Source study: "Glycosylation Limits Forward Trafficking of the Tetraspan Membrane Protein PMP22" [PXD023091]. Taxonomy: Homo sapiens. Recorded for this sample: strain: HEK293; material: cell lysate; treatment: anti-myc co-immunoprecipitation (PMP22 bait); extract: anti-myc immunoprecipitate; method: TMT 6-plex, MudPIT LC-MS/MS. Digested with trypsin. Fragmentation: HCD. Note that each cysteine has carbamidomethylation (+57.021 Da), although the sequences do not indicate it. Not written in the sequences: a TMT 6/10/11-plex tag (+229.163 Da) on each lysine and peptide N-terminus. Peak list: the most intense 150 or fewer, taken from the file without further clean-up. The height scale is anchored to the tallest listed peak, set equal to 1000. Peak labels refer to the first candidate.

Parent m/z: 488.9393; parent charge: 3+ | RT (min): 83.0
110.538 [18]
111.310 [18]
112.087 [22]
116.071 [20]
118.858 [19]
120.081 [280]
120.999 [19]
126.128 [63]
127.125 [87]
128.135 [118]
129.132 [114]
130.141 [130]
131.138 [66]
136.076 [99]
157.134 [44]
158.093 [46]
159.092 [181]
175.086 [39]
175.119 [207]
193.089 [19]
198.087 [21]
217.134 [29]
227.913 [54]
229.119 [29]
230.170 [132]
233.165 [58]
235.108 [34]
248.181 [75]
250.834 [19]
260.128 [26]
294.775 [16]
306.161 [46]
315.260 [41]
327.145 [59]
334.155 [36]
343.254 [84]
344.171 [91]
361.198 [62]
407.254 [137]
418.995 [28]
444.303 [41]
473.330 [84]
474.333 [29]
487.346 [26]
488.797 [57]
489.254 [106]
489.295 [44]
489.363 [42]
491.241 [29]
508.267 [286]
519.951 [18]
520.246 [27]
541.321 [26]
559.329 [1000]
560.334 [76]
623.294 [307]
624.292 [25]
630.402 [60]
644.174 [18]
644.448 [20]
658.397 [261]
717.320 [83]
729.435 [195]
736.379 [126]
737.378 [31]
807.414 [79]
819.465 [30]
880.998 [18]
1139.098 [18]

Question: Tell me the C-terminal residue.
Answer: R (arginine).

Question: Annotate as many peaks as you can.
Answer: [(112.087, "R-17 immonium"), (120.081, "F immonium"), (126.128, "reporter"), (127.125, "reporter"), (128.135, "reporter"), (129.132, "reporter"), (130.141, "reporter"), (131.138, "reporter"), (158.093, "y1-17"), (159.092, "W immonium"), (175.119, "y1"), (229.119, "internal LD"), (230.170, "whole tag"), (306.161, "internal FW-28"), (315.260, "a1"), (334.155, "internal FW"), (343.254, "b1"), (344.171, "y2-17"), (361.198, "y2"), (444.303, "b2"), (491.241, "y3-17"), (508.267, "y3"), (541.321, "b3-18"), (559.329, "b3"), (560.334, "b3 M+1"), (623.294, "y4"), (624.292, "y4 M+1"), (630.402, "a4"), (658.397, "b4"), (729.435, "b5"), (736.379, "y5"), (737.378, "y5 M+1"), (807.414, "y6")]

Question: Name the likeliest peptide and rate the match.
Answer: ITDVALDFWR, probability 0.99

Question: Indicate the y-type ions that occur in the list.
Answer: y1, y2, y3, y4, y5 and y6.

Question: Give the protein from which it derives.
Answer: Torsin-1A (TOR1A, O14656), residues 214 to 223.

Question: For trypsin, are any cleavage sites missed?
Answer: Zero.